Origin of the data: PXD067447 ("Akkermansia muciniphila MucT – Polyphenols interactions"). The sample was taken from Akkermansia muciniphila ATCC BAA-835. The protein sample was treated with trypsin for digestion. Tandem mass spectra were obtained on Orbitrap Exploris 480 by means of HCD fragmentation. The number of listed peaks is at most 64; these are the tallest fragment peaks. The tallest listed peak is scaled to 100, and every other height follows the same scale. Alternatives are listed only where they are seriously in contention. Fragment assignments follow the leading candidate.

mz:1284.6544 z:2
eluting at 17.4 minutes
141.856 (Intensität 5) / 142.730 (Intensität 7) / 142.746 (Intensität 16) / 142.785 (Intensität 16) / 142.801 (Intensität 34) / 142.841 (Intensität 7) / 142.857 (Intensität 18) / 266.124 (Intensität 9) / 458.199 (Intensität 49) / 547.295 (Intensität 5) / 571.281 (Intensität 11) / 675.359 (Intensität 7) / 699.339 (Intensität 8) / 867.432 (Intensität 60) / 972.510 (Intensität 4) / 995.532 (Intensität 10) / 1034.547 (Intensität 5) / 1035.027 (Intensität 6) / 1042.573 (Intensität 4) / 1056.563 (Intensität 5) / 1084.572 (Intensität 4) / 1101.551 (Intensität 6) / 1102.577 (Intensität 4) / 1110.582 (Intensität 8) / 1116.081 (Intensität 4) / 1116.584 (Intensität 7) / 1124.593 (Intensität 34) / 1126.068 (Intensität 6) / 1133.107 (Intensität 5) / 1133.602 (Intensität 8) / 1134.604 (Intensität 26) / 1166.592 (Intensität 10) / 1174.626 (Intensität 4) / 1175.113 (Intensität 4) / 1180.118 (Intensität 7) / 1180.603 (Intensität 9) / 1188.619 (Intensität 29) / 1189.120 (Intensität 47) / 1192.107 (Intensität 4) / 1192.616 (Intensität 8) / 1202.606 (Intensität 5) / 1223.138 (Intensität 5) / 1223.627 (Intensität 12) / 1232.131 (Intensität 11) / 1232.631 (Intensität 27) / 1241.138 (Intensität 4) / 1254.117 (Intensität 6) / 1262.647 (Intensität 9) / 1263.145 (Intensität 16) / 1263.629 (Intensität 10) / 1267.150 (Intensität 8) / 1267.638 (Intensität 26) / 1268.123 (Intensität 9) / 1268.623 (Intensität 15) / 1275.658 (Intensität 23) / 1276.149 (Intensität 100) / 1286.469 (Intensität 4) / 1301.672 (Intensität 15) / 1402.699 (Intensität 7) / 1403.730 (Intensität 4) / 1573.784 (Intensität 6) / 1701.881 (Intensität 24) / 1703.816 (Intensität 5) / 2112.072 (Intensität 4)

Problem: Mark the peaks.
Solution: 458.199 -> y4, 571.281 -> y5, 699.339 -> y6, 867.432 -> y8, 995.532 -> y9, 1166.592 -> y11, 1267.638 -> y12, 1034.547 -> y19++, 1134.604 -> y21++, 1192.107 -> y22++, 972.510 -> b9, 1101.551 -> b10, 1202.606 -> b11, 1301.672 -> b12, 1402.699 -> b13, 1573.784 -> b15, 1701.881 -> b16, 1124.593 -> b21++, 1188.619 -> b22++, 1232.131 -> b23++, 1116.081 -> b21-NH3++, 1180.118 -> b22-NH3++, 1223.138 -> b23-H2O++, 1223.627 -> b23-NH3++, 1275.658 -> precursor-H2O++, 1276.149 -> precursor-NH3++, 266.124 -> internal HQ, 675.359 -> internal PAQIHQ, 1116.584 -> b21-NH3++ isotope, 1189.120 -> b22++ isotope, 1192.616 -> y22++ isotope, 1232.631 -> b23++ isotope

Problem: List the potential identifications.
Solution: NADTVTITRETVTGNKPAQIHQSS
Reliability: 99%

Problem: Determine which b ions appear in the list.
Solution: b9, b10, b11, b12, b13, b15, b16, b21, b22 and b23.

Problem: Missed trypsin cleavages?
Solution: After R9; 1 in total.